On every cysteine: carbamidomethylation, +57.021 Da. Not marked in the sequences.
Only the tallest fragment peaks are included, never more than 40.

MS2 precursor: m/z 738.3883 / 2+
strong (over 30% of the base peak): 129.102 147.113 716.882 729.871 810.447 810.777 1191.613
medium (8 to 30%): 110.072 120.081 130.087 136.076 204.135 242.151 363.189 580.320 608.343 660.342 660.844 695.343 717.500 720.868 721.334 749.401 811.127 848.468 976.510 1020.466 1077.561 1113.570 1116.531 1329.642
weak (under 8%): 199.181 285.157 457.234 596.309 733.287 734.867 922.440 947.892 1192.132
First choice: [+43.0058]-LQNTQVRVMSEK [99%]
Mods: carbamylation on the N-terminus
Elemental formula: C60H106N20O21S
Theoretical neutral mass: 1474.7562 Da
Precursor mass error: +4.0 ppm
Matched intensity: 54%
Protein's organism: Homo sapiens
Fragment matches: a_1+ at 129.102, y_1-NH3+ at 130.087, y_1+ at 147.113, b_2+ at 285.157, y_3+ at 363.189, y_10++ at 596.309, y_11++ at 660.342, y_11++ isotope at 660.844, p-NH3++ at 729.871, y_6+ at 749.401, y_7+ at 848.468, y_8+ at 976.510, y_9+ at 1077.561, b_9+ at 1113.570, y_10+ at 1191.613, b_11+ at 1329.642

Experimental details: The sample comes from Homo sapiens. Experimental condition: strain: U2OS; treatment: hydroxyurea; time: 24 h; extract: His10-SUMO-2 conjugate purification (denaturing). The enzyme used for digestion was trypsin. Fragmented using HCD.